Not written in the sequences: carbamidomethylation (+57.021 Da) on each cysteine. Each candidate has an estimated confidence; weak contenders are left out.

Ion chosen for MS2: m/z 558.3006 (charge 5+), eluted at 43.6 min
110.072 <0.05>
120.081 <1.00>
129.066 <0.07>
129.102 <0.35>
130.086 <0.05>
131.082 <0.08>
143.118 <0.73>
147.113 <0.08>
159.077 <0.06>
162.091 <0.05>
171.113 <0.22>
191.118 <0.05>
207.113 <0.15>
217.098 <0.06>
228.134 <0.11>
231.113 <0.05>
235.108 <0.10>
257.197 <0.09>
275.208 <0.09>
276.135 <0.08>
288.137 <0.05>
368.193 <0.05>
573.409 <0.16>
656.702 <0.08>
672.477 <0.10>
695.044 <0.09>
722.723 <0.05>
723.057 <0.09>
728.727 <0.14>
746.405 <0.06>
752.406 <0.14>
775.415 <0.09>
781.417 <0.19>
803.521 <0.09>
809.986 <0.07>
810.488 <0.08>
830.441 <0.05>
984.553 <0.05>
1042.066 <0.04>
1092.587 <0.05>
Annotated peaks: 110.072 Imm-H, 120.081 Imm-F, 129.066 internal GA, 129.102 y1-H2O, 130.086 y1-NH3, 131.082 internal SA-CO, 143.118 a2, 147.113 y1, 159.077 internal SA, 171.113 b2, 207.113 internal FS-CO, 217.098 internal FS-H2O, 228.134 b3, 235.108 internal FS, 257.197 y2-H2O, 275.208 y2, 276.135 internal FQ, 288.137 internal MVG, 573.409 y5, 656.702 y16^3, 672.477 y6, 695.044 y17^3, 728.727 y18^3, 752.406 y19^3, 781.417 y20^3, 803.521 y7, 809.986 y13^2, 810.488 y13^2 isotope, 830.441 y21^3, 984.553 y16^2, 1042.066 y17^2, 1092.587 y18^2
ID: AVGAFSATDSFDHKKFFQMVGLKKK, almost certain, 99%
Molecular formula: C129H199N33O34S; Calculated monoisotopic mass: 2786.4578 Da; Precursor error: +3.2 ppm

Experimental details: Sample: Homo sapiens. The enzyme used for digestion was trypsin. Precursor fragmentation: HCD.